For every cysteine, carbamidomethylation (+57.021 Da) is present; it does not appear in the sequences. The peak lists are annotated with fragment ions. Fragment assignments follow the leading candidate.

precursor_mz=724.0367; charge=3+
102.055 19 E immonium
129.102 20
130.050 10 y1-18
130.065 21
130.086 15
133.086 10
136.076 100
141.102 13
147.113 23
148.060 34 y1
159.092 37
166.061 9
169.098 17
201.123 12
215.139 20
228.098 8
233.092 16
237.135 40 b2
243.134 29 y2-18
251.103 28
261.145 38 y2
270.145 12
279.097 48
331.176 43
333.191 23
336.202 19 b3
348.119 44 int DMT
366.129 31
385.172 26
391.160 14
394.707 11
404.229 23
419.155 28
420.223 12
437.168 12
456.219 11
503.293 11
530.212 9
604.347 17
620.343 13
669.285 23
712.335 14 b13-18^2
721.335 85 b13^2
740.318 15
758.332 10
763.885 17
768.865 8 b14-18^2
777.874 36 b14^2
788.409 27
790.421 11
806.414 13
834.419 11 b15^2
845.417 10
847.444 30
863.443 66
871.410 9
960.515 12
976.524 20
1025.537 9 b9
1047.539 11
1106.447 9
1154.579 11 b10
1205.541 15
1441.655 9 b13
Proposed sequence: VHVTKDMTLEGDDLILEIE
Reliability: very high, 99%
Also possible: n/a
Mods: none
Formula: C94H156N22O34S
Intensity explained: 30%
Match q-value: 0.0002
Source protein: Pyruvate carboxylase, mitochondrial (PC, P11498)
Position in protein: 1160-1178
Organism: Homo sapiens
Neutral mass: 2169.088 Da
Order not shown by the fragments: V1-H2, T4-L9, G11-D13, L16-E17

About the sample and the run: Sample from Homo sapiens. Conditions of this sample: material: cultured cells incubated with human plasma; treatment: human plasma and biotin (TurboID proximity labeling); extract: streptavidin pull-down of biotinylated proteins. The protein sample was treated with trypsin for digestion. Instrument = Q Exactive; fragmentation = HCD.